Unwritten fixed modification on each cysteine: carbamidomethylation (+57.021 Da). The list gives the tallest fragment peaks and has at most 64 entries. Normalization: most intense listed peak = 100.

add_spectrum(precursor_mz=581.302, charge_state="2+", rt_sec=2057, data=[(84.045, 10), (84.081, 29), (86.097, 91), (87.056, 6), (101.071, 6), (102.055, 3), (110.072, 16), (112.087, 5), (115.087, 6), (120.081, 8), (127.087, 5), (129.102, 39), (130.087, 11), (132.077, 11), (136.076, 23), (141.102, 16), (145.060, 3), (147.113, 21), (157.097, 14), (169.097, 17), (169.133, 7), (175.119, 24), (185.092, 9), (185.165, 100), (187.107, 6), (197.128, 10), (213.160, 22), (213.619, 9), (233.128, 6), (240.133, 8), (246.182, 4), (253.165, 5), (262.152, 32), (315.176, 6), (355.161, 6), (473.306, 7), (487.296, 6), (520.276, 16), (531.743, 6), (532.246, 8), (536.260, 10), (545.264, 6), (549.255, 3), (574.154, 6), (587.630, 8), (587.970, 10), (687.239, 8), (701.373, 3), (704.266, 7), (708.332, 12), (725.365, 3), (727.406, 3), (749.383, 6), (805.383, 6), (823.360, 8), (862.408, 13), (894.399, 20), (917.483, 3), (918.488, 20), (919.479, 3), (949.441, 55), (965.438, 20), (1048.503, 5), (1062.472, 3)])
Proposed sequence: LVSGGCDNLVK [confident]
Modifications: only the fixed ones | Formula: C48H84N14O17S | Explained intensity: 46% | From protein: Protein SEC13 homolog (DPMN_000425, A0A9D4MIZ0) | Residues whose order the peaks leave open: G5-D7, N8-L9
Labelled peaks: a2 (185.17); immonium L/I (86.10); y9 (949.44); y1-18 (129.10); immonium K-17 (84.08); b2 (213.16); y1 (147.11); y8 (862.41); y1-17 (130.09); y4 (473.31); immonium N (87.06); y7 (805.38); y10 (1048.50); y2 (246.18)

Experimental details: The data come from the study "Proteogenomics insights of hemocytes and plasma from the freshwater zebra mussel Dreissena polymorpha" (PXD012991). In terms of species, the sample is from Dreissena polymorpha. Proteins run briefly into SDS-PAGE, excised as a single band, trypsin digested; peptides analysed by LC-MS/MS on a Q Exactive HF. Enzyme used for proteolysis: trypsin.